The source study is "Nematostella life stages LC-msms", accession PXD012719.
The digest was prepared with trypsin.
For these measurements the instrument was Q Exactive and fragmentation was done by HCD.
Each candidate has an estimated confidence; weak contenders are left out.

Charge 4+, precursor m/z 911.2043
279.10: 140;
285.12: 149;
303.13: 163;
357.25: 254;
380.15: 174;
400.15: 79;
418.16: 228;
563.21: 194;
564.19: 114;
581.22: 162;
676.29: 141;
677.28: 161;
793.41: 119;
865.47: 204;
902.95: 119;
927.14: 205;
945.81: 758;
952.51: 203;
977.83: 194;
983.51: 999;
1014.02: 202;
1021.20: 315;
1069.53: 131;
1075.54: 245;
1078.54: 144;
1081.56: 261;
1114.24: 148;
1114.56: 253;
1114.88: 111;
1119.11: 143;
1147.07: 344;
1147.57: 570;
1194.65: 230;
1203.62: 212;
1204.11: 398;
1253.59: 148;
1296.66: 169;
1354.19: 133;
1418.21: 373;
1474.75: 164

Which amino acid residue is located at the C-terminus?
Lysine [K].

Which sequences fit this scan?
SNTDYIIGADSVLHESEDLFQLIESHENKPLK
Confidence: 0.99

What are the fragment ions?
357.25 [y3]; 952.51 [y8]; 1081.56 [y9]; 1194.65 [y10]; 1014.02 [y17^2]; 1078.54 [y18^2]; 1147.07 [y19^2]; 1203.62 [y20^2]; 1296.66 [y22^2]; 1354.19 [y23^2]; 1418.21 [y25^2]; 945.81 [y25^3]; 1474.75 [y26^2]; 983.51 [y26^3]; 1021.20 [y27^3]; 1075.54 [y28^3]; 1147.57 [y30^3]; 303.13 [b3]; 418.16 [b4]; 581.22 [b5]; 1069.53 [y18-H2O^2]; 285.12 [b3-H2O]; 400.15 [b4-H2O]; 563.21 [b5-H2O]; 564.19 [b5-NH3]; 676.29 [b6-H2O]; 677.28 [b6-NH3]; 279.10 [int DY]; 380.15 [int TDY]; 1204.11 [y20^2 13C]

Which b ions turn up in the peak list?
b3, b4 and b5.

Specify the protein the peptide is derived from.
PDZ GRASP-type domain-containing protein (NEMVEDRAFT_v1g80798, A7RGG6), residues 131 to 162.

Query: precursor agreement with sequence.
The calculated m/z comes out at 911.2047, for an error of -0.4 ppm.